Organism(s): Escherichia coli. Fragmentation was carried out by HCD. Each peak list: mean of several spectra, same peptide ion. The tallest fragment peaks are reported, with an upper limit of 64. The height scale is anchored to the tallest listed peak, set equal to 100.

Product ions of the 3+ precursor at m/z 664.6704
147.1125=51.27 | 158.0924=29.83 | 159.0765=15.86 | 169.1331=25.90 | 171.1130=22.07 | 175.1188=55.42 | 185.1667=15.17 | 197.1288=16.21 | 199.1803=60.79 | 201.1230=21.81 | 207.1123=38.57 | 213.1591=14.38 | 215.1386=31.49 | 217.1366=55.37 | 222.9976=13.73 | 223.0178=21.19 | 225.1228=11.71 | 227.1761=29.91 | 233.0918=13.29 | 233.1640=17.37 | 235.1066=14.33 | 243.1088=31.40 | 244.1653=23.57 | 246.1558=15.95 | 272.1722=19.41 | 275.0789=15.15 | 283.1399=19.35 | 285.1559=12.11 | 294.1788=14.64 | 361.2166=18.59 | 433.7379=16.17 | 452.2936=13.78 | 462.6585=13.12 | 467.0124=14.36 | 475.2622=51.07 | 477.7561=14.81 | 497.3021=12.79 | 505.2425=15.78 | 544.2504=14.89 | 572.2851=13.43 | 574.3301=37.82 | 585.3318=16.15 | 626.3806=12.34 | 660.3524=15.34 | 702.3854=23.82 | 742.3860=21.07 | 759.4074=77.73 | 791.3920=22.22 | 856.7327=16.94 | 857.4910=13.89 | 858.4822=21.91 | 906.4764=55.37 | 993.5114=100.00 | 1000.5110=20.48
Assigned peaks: 175.1188 = y1+ | 361.2166 = y3+ | 475.2622 = y4+ | 574.3301 = y5+ | 702.3854 = y6+ | 759.4074 = y7+ | 906.4764 = y8+ | 993.5114 = y9+ | 544.2504 = b5+ | 158.0924 = y1-NH3+ | 742.3860 = y7-NH3+ | 217.1366 = a2+ | 285.1559 = int. GQV
Top hit: MLNQGLQN[Deamidated]VSFGQVNSVR
Estimated probability: 80%
Not ruled out: MLN[Deamidated]QGLQNVSFGQVNSVR, probability 15%
The doubt is over which residue is modified.
Protein match: Chromosome partition protein MukB (mukB, P22523)
Protein positions: 1257-1274
Organism: Escherichia coli